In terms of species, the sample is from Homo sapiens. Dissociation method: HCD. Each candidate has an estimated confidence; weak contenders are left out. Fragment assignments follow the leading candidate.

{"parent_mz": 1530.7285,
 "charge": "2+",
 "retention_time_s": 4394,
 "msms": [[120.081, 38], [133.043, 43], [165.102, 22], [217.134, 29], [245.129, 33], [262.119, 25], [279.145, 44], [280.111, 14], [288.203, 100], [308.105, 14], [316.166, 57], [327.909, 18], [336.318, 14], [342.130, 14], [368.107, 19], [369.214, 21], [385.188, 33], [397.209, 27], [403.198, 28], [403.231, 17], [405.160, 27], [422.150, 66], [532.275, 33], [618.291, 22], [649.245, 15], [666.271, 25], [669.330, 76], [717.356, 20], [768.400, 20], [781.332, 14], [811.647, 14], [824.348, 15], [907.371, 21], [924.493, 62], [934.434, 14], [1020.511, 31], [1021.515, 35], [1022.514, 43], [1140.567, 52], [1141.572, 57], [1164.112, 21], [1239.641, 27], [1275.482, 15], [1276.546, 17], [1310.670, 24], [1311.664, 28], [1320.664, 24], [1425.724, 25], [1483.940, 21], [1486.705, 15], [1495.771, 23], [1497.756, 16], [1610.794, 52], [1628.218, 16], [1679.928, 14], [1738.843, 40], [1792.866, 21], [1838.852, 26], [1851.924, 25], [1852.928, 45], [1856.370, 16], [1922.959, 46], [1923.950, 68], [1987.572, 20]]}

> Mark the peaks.
120.081: imm(F), 133.043: imm(C(cam)), 262.119: b(2), 288.203: y(2), 316.166: internal PFA, 403.198: internal PFAS, 403.231: y(3), 405.160: internal FC[Carbamidomethyl]P, 422.150: b(3), 532.275: y(4), 618.291: internal PFASSQ, 666.271: b(5), 669.330: y(5), 768.400: y(6), 824.348: b(7), 924.493: y(8), 1140.567: y(10), 1141.572: y(10) M+1, 1239.641: y(11), 1310.670: y(12), 1311.664: y(12) M+1, 1495.771: y(14), 1738.843: y(16), 1851.924: y(17), 1852.928: y(17) M+1, 1922.959: y(18), 1923.950: y(18) M+1

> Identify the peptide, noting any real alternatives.
[Carbamyl]-AFC[Carbamidomethyl]PFASSQVALENANAVSEGVVHEDLR (confidence 99%)